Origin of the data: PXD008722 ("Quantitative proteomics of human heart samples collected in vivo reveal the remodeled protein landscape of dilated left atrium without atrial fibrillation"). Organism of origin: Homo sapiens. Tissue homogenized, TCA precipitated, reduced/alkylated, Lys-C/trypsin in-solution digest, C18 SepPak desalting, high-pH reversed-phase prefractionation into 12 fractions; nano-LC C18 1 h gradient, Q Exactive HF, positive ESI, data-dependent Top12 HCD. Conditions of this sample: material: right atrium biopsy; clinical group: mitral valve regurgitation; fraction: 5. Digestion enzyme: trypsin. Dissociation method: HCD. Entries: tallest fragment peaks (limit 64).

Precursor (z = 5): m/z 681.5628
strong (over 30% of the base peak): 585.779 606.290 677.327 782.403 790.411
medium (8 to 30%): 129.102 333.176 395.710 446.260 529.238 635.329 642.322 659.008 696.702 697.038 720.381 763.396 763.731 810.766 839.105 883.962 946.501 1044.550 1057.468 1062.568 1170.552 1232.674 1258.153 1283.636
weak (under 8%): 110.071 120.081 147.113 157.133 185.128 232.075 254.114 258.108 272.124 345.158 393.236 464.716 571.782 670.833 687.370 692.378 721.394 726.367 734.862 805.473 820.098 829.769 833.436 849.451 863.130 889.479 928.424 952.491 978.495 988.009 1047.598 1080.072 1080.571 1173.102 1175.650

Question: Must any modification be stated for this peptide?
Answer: Yes, the following: carbamidomethylation on C28.

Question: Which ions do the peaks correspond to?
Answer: 677.327 = y6; 790.411 = y7; 782.403 = b22³⁺; 606.290 = y5; 585.779 = b10²⁺; 529.238 = b9²⁺; 839.105 = b24³⁺; 1170.552 = b10; 333.176 = y3; 446.260 = y4; 1057.468 = b9; 659.008 = b18³⁺; 763.731 = b21³⁺ M+1; 642.322 = b11²⁺; 395.710 = y7²⁺; 946.501 = y9; 129.102 = y1-H2O; 697.038 = b19³⁺ M+1; 635.329 = b17³⁺; 720.381 = b20³⁺; 1283.636 = b11; 1044.550 = b19²⁺; 763.396 = b21³⁺; 883.962 = b16²⁺; 696.702 = b19³⁺; 1258.153 = b24²⁺; 988.009 = b18²⁺; 185.128 = internal AL; 928.424 = b8; 952.491 = b17²⁺; 1080.571 = b20²⁺ M+1; 345.158 = internal IAC[+57.0215]; 147.113 = y1; 464.716 = b8²⁺; 889.479 = y8; 232.075 = internal AC[+57.0215]; 1173.102 = b22²⁺; 157.133 = internal AL-CO; 258.108 = internal AEG; 110.071 = immonium H; 393.236 = b3; 726.367 = b6; 734.862 = b13²⁺; 120.081 = immonium F; 670.833 = b12²⁺; 1080.072 = b20²⁺; 820.098 = b23³⁺

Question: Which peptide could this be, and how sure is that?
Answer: RHVFGESDELIGQKVAHALAEGLGVIAC[+57.0215]IGEK (confidence 99%)